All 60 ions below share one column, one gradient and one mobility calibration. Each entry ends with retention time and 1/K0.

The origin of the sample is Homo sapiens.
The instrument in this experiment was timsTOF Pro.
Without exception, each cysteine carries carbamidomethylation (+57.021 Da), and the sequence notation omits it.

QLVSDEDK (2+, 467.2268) RT 17.2 min; 1/K0 = 0.814
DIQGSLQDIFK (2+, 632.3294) RT 78.4 min; 1/K0 = 0.936
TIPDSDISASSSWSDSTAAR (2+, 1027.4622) RT 52.6 min; 1/K0 = 1.139
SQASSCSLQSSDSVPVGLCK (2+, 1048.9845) RT 48.0 min; 1/K0 = 1.175
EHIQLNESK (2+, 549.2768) RT 17.5 min; 1/K0 = 0.880
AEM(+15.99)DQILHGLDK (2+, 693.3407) RT 40.4 min; 1/K0 = 0.985
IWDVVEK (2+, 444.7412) RT 44.0 min; 1/K0 = 0.873
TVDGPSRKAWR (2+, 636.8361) RT 33.9 min; 1/K0 = 0.951
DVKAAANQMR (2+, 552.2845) RT 32.2 min; 1/K0 = 0.880
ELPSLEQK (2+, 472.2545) RT 35.3 min; 1/K0 = 0.820
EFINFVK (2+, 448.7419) RT 55.6 min; 1/K0 = 0.802
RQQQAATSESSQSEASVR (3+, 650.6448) RT 16.1 min; 1/K0 = 0.925
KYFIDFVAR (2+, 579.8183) RT 57.3 min; 1/K0 = 0.922
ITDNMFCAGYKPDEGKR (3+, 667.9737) RT 38.7 min; 1/K0 = 0.915
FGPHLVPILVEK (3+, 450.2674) RT 64.6 min; 1/K0 = 0.768
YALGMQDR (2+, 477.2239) RT 32.8 min; 1/K0 = 0.828
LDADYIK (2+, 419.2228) RT 51.7 min; 1/K0 = 0.823
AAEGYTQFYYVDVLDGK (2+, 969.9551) RT 80.0 min; 1/K0 = 1.163
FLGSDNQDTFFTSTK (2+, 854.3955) RT 62.8 min; 1/K0 = 1.097
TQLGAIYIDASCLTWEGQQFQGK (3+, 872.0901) RT 88.5 min; 1/K0 = 1.050
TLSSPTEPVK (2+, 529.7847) RT 28.8 min; 1/K0 = 0.859
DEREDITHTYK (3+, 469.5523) RT 23.4 min; 1/K0 = 0.773
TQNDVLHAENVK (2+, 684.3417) RT 26.3 min; 1/K0 = 0.965
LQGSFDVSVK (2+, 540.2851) RT 43.9 min; 1/K0 = 0.878
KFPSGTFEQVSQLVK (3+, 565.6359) RT 63.9 min; 1/K0 = 0.821
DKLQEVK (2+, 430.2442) RT 7.3 min; 1/K0 = 0.776
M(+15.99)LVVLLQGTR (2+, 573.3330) RT 56.3 min; 1/K0 = 0.890
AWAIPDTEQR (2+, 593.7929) RT 47.1 min; 1/K0 = 0.902
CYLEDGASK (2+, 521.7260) RT 24.4 min; 1/K0 = 0.852
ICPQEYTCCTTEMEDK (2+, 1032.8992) RT 44.7 min; 1/K0 = 1.155
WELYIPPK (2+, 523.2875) RT 62.9 min; 1/K0 = 0.855
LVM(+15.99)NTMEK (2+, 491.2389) RT 32.8 min; 1/K0 = 0.842
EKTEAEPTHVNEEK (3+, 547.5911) RT 12.5 min; 1/K0 = 0.819
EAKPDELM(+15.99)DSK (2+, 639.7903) RT 17.0 min; 1/K0 = 0.927
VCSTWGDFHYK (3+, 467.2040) RT 43.2 min; 1/K0 = 0.774
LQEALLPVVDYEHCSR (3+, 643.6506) RT 61.8 min; 1/K0 = 0.912
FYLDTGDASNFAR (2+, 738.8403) RT 60.4 min; 1/K0 = 1.012
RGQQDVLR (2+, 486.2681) RT 9.2 min; 1/K0 = 0.824
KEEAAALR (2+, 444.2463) RT 13.2 min; 1/K0 = 0.814
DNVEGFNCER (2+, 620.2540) RT 30.4 min; 1/K0 = 0.901
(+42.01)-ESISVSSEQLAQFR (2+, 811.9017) RT 67.8 min; 1/K0 = 1.074
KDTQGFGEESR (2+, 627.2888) RT 13.9 min; 1/K0 = 0.906
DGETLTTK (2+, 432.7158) RT 16.1 min; 1/K0 = 0.775
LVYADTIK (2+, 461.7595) RT 37.9 min; 1/K0 = 0.827
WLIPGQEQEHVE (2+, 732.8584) RT 57.7 min; 1/K0 = 1.010
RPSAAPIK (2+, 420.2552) RT 0.9 min; 1/K0 = 0.765
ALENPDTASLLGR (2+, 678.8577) RT 53.2 min; 1/K0 = 0.993
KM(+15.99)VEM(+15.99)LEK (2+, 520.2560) RT 13.4 min; 1/K0 = 0.845
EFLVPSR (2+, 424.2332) RT 42.3 min; 1/K0 = 0.802
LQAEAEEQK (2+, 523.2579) RT 14.5 min; 1/K0 = 0.842
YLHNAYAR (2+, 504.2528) RT 16.4 min; 1/K0 = 0.863
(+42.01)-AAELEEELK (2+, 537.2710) RT 33.3 min; 1/K0 = 0.865
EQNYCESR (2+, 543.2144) RT 7.3 min; 1/K0 = 0.845
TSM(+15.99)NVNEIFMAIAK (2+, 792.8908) RT 76.3 min; 1/K0 = 1.043
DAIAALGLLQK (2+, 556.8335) RT 74.0 min; 1/K0 = 0.932
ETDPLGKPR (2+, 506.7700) RT 18.7 min; 1/K0 = 0.865
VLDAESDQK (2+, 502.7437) RT 18.2 min; 1/K0 = 0.837
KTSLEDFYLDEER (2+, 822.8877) RT 54.4 min; 1/K0 = 1.065
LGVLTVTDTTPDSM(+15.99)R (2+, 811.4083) RT 53.5 min; 1/K0 = 1.054
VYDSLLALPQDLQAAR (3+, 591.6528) RT 82.9 min; 1/K0 = 0.890